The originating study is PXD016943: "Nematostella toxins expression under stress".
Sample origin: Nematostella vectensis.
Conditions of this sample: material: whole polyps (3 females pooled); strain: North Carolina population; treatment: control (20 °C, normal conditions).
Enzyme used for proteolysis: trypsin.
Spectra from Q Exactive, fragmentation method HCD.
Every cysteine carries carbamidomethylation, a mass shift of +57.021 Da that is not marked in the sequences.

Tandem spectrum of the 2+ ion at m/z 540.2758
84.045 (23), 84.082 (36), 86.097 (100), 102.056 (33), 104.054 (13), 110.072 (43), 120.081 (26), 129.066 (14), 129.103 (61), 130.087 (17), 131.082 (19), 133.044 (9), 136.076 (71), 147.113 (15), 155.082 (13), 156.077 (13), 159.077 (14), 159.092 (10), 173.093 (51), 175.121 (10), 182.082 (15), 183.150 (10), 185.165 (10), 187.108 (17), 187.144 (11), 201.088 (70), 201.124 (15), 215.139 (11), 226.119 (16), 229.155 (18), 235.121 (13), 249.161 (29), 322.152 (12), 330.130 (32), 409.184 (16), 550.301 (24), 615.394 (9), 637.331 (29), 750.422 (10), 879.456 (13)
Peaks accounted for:
| m/z | ion |
|---|---|
| 229.155 | y2 |
| 550.301 | y5 |
| 637.331 | y6 |
| 750.422 | y7 |
| 879.456 | y8 |
| 201.088 | b2 |
| 330.130 | b3 |
| 173.093 | a2 |
| 201.124 | internal-LS |
| 235.121 | internal-HP |
| 322.152 | internal-PSH |
| 409.184 | internal-SPSH |
| 84.045 | imm(E-H2O) |
| 86.097 | imm(L/I) |
| 102.056 | imm(E) |
| 110.072 | imm(H) |
Peptide matches:
- AEELSPSHPI (0.99)
Matched intensity: 52%
Backbone bonds with an ion: 5 of 9
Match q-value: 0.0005
Neutral mass: 1078.537 Da
Termini: one end was not made by the enzyme
Residues the ladder does not order: A1-E2, P6-H8, P9-I10